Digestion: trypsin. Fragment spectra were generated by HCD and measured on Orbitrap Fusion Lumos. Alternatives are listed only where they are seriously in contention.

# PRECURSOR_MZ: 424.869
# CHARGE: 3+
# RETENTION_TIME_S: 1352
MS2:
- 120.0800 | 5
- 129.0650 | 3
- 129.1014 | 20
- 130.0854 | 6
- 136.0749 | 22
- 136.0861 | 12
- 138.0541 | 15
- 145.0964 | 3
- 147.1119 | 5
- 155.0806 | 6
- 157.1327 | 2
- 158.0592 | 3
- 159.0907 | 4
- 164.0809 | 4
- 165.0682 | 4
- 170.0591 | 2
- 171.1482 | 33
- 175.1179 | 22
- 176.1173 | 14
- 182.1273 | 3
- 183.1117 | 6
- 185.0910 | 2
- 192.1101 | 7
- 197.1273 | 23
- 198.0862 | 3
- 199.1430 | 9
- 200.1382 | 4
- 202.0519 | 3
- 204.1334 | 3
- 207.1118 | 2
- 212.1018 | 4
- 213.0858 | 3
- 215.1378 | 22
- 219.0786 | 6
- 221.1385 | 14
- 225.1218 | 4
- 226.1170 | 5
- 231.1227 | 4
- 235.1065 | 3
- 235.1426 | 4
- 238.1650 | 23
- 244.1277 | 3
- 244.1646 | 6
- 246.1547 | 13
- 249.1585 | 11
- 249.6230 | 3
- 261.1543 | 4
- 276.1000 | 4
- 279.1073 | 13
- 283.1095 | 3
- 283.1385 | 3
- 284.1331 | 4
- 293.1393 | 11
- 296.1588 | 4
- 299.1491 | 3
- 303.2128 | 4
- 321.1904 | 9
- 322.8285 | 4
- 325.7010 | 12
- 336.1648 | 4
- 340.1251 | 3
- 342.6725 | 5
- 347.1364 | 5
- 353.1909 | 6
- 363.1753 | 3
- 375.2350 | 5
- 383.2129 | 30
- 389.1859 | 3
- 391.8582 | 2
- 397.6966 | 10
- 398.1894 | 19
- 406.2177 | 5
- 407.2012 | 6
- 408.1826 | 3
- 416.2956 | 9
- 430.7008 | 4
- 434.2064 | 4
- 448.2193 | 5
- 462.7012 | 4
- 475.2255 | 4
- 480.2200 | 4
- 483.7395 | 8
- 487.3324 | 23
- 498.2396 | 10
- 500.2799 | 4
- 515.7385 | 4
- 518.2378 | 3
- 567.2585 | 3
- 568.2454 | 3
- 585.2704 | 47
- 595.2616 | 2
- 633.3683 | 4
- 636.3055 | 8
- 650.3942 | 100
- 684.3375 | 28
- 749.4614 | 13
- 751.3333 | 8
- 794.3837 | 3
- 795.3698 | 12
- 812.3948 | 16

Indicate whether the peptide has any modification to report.
Yes, the peptide carries oxidation on M4.

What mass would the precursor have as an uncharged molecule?
The neutral mass is 1271.585 Da, from (m/z − 1.00728) × 3.

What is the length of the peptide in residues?
Peptide length = 11 residues.

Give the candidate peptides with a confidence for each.
ELAM[+15.9949]QVSDHAR
How sure: 99%

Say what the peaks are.
mz,ion
175.1179,y1
192.1101,y3(2+)
215.1378,a2
225.1218,b2-18
246.1547,y2
249.6230,y4(2+)
284.1331,y5-18(2+)
293.1393,y5(2+)
296.1588,b3-18
340.1251,internal SDH
342.6725,y6(2+)
347.1364,internal AM[+15.9949]Q
383.2129,y3
397.6966,y7-18(2+)
398.1894,y7-17(2+)
448.2193,y8-64(2+)
480.2200,y8(2+)
483.7395,y9-64(2+)
498.2396,y4
515.7385,y9(2+)
567.2585,y5-18
568.2454,y5-17
585.2704,y5
684.3375,y6
794.3837,y7-18
795.3698,y7-17
812.3948,y7

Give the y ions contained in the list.
y1, y2, y3, y4, y5, y6, y7, y8 and y9.

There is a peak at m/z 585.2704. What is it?
Assignment for m/z 585.2704: y5, i.e. the last 5 residues (SDHAR), charge 1+.